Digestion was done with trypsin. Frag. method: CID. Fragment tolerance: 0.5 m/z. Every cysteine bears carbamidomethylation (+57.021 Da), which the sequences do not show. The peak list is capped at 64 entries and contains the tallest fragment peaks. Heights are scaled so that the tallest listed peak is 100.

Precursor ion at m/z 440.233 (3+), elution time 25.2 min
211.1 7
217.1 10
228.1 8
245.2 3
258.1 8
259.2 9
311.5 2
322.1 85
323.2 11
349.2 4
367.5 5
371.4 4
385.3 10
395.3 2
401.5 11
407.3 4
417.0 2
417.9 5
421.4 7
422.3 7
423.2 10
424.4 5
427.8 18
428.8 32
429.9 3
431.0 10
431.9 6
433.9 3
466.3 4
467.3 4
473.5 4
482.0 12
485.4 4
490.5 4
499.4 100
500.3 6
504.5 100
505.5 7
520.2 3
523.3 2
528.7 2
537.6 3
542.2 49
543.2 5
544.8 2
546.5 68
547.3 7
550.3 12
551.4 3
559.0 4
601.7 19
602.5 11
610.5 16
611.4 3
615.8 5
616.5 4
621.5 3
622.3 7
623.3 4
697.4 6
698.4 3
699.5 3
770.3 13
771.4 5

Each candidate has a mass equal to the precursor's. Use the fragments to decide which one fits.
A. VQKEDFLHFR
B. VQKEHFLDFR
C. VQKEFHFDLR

B, VQKEHFLDFR. b and y ions matched in the spectrum: 9 for A, 14 for B and 8 for C.

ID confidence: confident
Peak labels: 228.1 b2+ | 322.1 y2+ | 385.3 b6++ | 485.4 b4+ | 499.4 b8++ | 546.5 y8++ | 550.3 y4+ | 551.4 y4+ isotope | 610.5 y9++ | 622.3 b5+ | 623.3 b5+ isotope | 697.4 y5+ | 698.4 y5+ isotope